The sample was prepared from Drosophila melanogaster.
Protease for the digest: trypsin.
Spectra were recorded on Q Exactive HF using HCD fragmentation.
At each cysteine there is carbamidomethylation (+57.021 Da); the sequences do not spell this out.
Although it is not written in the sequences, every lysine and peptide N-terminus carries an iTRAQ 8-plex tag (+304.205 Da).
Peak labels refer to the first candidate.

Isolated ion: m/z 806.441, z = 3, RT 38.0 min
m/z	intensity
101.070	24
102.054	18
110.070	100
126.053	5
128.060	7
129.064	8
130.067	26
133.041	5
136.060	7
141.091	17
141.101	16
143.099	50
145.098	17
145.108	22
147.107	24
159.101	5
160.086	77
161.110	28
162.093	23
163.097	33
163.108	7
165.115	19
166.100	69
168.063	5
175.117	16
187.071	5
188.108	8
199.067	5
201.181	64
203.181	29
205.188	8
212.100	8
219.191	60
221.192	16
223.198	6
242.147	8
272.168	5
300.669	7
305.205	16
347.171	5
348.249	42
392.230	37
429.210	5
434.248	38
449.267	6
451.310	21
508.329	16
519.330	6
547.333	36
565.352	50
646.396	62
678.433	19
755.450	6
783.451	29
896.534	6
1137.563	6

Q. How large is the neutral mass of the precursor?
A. 2416.301 Da. Working: subtract the proton mass 1.00728 from the m/z, then multiply by 3.

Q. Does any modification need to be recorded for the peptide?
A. None to report.

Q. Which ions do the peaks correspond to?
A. 451.310: y_1; 508.329: y_2; 565.352: y_3; 678.433: y_4; 434.248: b_1; 547.333: b_2; 646.396: b_3; 783.451: b_4; 392.230: b_4++; 896.534: b_5; 519.330: a_2; 101.070: imm Q; 102.054: imm E; 110.070: imm H; 133.041: imm C(cam); 305.205: tag ion

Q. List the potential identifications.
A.
* EIVHIQAGQCGNQIGGK, probability 0.99

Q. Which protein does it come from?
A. Tubulin beta-2 chain (betaTub85D, P61857), residues 3 to 19; the same sequence is also encoded elsewhere (other genes: 1).